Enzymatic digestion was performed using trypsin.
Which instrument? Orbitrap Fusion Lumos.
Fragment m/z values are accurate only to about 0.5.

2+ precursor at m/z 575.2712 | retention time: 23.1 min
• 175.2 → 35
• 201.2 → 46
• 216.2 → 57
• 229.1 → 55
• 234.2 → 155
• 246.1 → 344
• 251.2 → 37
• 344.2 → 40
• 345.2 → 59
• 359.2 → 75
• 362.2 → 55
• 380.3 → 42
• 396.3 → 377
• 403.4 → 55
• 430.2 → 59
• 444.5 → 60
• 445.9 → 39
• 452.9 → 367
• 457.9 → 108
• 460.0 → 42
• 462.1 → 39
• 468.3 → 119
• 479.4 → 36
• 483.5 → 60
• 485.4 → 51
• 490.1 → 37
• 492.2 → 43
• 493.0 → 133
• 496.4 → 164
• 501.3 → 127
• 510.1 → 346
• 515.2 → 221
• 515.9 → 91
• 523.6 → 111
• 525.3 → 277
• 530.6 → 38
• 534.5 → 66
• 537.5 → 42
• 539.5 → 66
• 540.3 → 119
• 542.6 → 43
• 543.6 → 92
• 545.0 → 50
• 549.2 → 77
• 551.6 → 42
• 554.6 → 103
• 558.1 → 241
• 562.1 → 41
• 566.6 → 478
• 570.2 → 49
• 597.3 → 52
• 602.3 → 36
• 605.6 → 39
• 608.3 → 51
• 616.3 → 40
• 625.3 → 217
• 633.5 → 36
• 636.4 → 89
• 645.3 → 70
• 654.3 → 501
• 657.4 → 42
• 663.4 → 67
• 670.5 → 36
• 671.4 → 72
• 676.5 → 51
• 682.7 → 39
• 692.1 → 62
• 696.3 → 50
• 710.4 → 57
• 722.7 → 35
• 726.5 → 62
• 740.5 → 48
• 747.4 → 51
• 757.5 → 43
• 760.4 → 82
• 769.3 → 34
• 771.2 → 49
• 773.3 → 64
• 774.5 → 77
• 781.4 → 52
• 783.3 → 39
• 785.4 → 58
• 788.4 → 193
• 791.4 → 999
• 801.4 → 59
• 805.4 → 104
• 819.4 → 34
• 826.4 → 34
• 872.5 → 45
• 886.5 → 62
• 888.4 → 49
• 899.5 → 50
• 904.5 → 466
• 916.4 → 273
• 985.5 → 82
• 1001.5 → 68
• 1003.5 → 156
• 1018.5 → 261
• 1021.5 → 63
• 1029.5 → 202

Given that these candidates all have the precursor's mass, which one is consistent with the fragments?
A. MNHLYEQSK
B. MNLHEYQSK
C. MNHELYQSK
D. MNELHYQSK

MNLHEYQSK, listed as B. Matching b and y ions: 12 for A, 17 for B, 12 for C and 12 for D.

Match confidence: 0.99
Peak assignments: {"b2-NH3": 229.1, "y2": 234.2, "b2": 246.1, "y3-H2O": 344.2, "y3-NH3": 345.2, "b3": 359.2, "y3": 362.2, "y6++": 396.3, "y7++": 452.9, "a4": 468.3, "b4": 496.4, "y8++": 510.1, "y4": 525.3, "parent-H2O++": 566.6, "a5": 597.3, "b5-NH3": 608.3, "b5": 625.3, "y5-H2O": 636.4, "y5": 654.3, "a6": 760.4, "y6-H2O": 773.3, "b6": 788.4, "y6": 791.4, "y7-H2O": 886.5, "b7-NH3": 899.5, "y7": 904.5, "b7": 916.4, "b8-H2O": 985.5, "y8-NH3": 1001.5, "b8": 1003.5, "y8": 1018.5}